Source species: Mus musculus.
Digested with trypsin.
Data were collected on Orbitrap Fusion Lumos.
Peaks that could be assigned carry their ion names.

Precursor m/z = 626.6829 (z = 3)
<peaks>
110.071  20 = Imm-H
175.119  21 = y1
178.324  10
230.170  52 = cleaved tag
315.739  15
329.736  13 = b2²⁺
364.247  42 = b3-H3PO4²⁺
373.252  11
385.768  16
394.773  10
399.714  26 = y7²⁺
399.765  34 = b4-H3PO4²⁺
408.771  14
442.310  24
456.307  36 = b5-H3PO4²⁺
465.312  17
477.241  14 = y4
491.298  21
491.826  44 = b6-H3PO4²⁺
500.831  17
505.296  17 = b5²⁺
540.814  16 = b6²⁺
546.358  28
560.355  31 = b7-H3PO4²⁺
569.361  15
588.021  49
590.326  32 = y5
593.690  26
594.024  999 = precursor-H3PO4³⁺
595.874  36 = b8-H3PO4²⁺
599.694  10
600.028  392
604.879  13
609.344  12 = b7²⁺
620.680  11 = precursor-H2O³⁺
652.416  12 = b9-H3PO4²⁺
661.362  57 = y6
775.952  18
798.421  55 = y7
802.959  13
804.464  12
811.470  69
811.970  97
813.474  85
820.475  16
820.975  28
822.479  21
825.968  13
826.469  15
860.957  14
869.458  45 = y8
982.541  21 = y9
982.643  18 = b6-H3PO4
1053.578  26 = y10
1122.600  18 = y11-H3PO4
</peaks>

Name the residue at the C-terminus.
Arginine, i.e. R.

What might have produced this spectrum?
(+229.16)-AK(+229.16)S(+79.97)ALAHALQSSR, probability 0.99

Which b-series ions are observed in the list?
b2, b5, b6 and b7.

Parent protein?
Myosin-1 (Myh1, Q5SX40), residues 1332 to 1344.

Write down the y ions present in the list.
y1, y4, y5, y6, y7, y8, y9 and y10.